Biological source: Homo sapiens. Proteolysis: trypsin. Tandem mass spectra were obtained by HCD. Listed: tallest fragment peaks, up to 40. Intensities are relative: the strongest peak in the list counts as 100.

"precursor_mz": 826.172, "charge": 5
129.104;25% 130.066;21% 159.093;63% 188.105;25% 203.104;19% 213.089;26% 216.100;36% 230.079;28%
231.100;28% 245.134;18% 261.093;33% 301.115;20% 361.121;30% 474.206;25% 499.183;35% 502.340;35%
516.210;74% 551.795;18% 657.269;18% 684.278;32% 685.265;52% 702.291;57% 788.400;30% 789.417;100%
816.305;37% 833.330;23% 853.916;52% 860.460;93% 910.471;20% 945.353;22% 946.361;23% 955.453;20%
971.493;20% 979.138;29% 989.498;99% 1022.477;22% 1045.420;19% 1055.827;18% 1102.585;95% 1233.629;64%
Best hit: NTDNAWMETEAVNYHDETGEIMDNLMLEAGDDAGKVK (high)
Monoisotopic mass: 4125.7878 Da
Share of listed intensity explained: 95%
Bonds covered: 15 of 36
From protein: ADP-ribose pyrophosphatase, mitochondrial (NUDT9, Q9BW91)
Location: 274-310
Taxon: Homo sapiens
Observed mass: 4125.824 Da
Ions assigned:
129.104: y1-H2O
159.093: immonium W
188.105: a2
203.104: int ET-CO
213.089: int ET-H2O
216.100: b2
230.079: int DN
231.100: int ET
245.134: int IM
261.093: int ME
301.115: int DNA
361.121: int MDN
474.206: int IMDN
499.183: b5-NH3
502.340: y5
516.210: b5
551.795: y11++
684.278: b6-H2O
685.265: b6-NH3
702.291: b6
788.400: y15++
789.417: y8
816.305: b7-NH3
833.330: b7
853.916: y16++
860.460: y9
945.353: b8-NH3
946.361: b8-NH3 isotope
955.453: y26+++
971.493: y10-H2O
979.138: y27+++
989.498: y10
1045.420: b9-H2O
1055.827: y29+++
1102.585: y11
1233.629: y12